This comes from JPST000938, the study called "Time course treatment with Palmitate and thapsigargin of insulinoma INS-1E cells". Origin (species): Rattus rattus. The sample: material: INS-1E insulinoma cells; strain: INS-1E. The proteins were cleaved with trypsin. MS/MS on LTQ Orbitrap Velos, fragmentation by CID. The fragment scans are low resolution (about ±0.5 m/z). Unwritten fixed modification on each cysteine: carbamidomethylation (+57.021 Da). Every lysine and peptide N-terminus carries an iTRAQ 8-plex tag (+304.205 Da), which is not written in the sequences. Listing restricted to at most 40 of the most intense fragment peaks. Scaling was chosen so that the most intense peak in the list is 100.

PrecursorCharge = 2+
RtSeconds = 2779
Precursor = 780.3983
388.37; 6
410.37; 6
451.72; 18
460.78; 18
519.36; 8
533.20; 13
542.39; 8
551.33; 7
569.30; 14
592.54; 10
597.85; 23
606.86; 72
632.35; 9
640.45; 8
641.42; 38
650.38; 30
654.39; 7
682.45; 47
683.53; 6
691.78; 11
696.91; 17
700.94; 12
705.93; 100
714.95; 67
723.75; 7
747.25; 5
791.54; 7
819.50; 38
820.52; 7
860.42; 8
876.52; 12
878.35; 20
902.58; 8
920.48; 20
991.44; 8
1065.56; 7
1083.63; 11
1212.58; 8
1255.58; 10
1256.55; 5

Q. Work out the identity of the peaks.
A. y5 (640.45), y7 +HT (878.35), y8 +L (991.44), b2 +TY (569.30), b3 +L (682.45), b4 +H (819.50), b5 +T (920.48), b5^2 (460.78), b6 +Y (1083.63), b6^2 (542.39), b7 +E (1212.58), b7^2 (606.86), b8^2 +S (650.38), b9^2 +E (714.95), y7-H2O (860.42), b2-H2O (551.33), b5-H2O (902.58), b6-H2O (1065.56), a3 (654.39), a4 (791.54), b3 13C (683.53), b4 13C (820.52)

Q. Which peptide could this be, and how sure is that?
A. TYLHTYESEI
Confidence in the match: 99%

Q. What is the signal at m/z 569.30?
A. The peak at m/z 569.30 comes from b2, that is, the first 2 residues (TY), charge 1+.

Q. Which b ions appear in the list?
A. b2, b3, b4, b5, b6, b7, b8 and b9.

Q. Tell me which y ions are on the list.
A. y5, y7 and y8.

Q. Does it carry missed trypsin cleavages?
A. It has none.